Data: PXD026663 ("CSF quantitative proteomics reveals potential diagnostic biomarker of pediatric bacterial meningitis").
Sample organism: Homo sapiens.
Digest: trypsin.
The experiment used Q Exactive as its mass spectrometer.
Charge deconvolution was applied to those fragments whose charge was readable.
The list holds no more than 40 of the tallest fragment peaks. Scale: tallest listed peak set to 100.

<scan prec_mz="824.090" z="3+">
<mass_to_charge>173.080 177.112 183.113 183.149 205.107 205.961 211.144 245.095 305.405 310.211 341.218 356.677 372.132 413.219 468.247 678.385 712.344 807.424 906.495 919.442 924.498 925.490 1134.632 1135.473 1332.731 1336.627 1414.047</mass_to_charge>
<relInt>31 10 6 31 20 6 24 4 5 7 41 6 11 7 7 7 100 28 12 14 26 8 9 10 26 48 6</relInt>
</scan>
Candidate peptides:
1. (pyro)-EKIDPLEVEEGDPIVLPC(cam)NPPK | 35%
Precursor neutral mass: 2469.248 Da
Marked peaks: 341.22 = y3+ +PPK, 712.34 = y6+ +PC(cam)N, 356.68 = y6++, 413.22 = y7++ +L, 924.50 = y8+ +V, 1134.63 = y10+ +PI, 177.11 = b3++ +(pyro)-EKI, 468.25 = b4+ +D, 678.39 = b6+ +PL, 807.42 = b7+ +E, 906.50 = b8+ +V, 1336.63 = b12+, 183.15 = int(PL-CO), 211.14 = int(PL), 310.21 = int(PIV), 372.13 = int(PC(cam)N)